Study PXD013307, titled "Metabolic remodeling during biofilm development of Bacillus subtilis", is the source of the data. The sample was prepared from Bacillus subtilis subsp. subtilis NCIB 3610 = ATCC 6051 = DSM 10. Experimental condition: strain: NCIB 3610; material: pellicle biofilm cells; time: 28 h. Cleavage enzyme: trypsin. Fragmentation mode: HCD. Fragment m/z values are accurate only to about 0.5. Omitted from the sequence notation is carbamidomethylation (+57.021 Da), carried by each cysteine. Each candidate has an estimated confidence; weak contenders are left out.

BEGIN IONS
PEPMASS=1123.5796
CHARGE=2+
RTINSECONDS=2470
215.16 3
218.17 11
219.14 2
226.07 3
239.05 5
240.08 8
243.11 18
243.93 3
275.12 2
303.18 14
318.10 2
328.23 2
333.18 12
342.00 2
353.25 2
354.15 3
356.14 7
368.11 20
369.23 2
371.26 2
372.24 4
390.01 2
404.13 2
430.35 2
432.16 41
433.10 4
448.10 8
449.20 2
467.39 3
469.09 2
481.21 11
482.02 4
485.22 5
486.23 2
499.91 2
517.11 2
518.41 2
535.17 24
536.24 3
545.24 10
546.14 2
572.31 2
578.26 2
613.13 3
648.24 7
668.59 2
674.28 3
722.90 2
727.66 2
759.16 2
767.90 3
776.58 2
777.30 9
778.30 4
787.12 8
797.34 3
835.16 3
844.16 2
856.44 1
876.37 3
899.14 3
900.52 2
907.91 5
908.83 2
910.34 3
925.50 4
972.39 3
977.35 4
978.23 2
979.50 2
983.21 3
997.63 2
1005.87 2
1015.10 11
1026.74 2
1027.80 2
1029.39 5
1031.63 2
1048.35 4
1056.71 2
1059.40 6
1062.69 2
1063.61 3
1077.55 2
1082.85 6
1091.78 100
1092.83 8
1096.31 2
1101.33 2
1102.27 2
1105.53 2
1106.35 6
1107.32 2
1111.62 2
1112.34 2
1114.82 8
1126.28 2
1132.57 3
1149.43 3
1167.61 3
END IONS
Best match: (+42.01)-M(+15.99)IEIEKPKIETVEISDDAK
Posterior probability: 0.99
Molecular formula: C97H164N22O36S | Monoisotopic mass: 2245.1399 Da | Error: +2.1 ppm | Intensity explained: 34% | Bond coverage: 12 of 18 | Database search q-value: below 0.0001 | Source protein: DNA-directed RNA polymerase subunit alpha (rpoA, P20429) | Taxon: Bacillus subtilis | Observed mass: 2245.145 Da
Assignments:
218.17  y_2
303.18  b_2
333.18  y_3
432.16  b_3
433.10  b_3+i
448.10  y_4
449.20  y_4+i
535.17  y_5
536.24  y_5+i
545.24  b_4
546.14  b_4+i
648.24  y_6
674.28  b_5
777.30  y_7
778.30  y_7+i
876.37  y_8
907.91  y_16²⁺
977.35  y_9
978.23  y_9+i
1015.10  b_17²⁺
1114.82  parent-H2O²⁺